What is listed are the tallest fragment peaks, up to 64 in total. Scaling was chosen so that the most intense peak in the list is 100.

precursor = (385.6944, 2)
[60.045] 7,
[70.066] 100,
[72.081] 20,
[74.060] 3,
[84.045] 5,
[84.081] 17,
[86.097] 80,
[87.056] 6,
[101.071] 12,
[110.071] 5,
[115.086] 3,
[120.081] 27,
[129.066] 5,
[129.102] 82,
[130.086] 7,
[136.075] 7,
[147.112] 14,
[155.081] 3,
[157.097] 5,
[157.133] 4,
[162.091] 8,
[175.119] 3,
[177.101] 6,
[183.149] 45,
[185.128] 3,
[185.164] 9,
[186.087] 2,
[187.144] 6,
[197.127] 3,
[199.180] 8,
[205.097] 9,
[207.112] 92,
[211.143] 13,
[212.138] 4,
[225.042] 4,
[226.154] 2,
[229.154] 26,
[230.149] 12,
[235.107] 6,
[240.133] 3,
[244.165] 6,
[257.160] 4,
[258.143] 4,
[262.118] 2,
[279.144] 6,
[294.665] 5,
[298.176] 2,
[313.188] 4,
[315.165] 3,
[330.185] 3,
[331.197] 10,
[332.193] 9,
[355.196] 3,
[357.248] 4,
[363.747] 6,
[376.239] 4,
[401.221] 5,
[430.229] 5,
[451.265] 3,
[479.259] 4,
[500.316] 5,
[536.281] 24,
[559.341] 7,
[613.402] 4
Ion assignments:
* 147.112 = y(1)
* 332.193 = y(3)
* 479.259 = y(4)
* 240.133 = y(4)^2
* 536.281 = y(5)
* 235.107 = b(2)
* 129.102 = y(1)-18
* 130.086 = y(1)-17
* 257.160 = y(2)-18
* 258.143 = y(2)-17
* 315.165 = y(3)-17
* 60.045 = a(1)
* 207.112 = a(2)
* 262.118 = internal GFG
* 84.045 = Q-17 immonium
* 84.081 = K-17 immonium
* 101.071 = Q immonium
* 120.081 = F immonium
Proposed sequence: SFGFGQK (confidence 50%)
Measured neutral mass: 769.374 Da

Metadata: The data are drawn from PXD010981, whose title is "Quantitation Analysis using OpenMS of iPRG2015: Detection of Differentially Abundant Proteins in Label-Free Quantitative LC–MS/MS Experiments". Sampled organism(s): Saccharomyces cerevisiae. Proteolysis: trypsin. Instrument: Q Exactive (fragmentation by HCD).